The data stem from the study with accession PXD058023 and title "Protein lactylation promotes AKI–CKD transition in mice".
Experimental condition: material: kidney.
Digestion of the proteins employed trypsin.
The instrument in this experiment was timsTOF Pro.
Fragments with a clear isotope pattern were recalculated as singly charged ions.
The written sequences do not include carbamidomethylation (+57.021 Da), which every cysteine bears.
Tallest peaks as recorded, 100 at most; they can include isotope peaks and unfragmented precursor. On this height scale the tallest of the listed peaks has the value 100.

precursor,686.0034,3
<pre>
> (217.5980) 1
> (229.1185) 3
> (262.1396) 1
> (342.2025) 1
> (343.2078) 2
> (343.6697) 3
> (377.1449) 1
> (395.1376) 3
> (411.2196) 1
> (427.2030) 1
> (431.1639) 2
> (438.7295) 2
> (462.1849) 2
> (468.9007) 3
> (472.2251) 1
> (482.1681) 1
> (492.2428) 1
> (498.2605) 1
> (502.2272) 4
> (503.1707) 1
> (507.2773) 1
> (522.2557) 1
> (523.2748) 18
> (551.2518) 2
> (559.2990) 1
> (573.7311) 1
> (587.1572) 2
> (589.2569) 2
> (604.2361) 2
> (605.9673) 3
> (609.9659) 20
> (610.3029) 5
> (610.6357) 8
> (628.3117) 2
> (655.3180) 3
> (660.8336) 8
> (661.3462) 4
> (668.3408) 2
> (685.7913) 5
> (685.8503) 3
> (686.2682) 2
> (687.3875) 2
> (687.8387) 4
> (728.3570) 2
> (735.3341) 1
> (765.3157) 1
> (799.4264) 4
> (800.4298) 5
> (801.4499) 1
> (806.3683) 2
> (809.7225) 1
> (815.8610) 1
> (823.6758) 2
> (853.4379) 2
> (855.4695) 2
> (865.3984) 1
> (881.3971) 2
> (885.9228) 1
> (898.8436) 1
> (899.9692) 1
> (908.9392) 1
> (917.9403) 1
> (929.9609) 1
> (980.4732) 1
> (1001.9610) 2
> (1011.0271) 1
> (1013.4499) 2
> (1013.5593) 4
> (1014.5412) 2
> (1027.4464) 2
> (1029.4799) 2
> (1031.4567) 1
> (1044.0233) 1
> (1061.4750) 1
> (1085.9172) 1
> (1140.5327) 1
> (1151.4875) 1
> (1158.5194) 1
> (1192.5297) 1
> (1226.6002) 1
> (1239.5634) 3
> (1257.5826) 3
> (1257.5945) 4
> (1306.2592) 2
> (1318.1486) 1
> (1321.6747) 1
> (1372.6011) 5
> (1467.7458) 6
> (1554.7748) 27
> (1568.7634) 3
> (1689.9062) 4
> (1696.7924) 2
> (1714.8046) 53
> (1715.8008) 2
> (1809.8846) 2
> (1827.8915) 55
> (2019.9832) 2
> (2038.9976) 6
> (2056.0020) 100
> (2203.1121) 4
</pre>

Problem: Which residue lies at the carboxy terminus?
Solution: Arginine, symbol R.

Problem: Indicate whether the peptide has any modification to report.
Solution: Yes (hydroxyisobutyrylation on K10).

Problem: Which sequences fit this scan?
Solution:
- VELCSFSGYK[+86.0368]IYPGHGR (prob. 0.90)

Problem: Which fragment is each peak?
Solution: 2056.0020: precursor, 1827.8915: y15, 1714.8046: y14, 1554.7748: y13, 609.9659: y15+++, 523.2748: y5, 660.8336: y11++, 610.6357: y15+++ 2nd isotope, 1467.7458: y12, 610.3029: y15+++ isotope, 799.4264: y7, 1013.5593: y8, 502.2272: b4, 395.1376: int CSF, 1239.5634: b10-H2O, 229.1185: b2, 343.6697: y6++, 1257.5826: b10, 1715.8008: y14 isotope, 1809.8846: y15-H2O, 589.2569: b5, 1696.7924: y14-H2O, 507.2773: y8++, 262.1396: y5++, 482.1681: int CSFS, 342.2025: b3, 522.2557: int SGYK[+86.0368]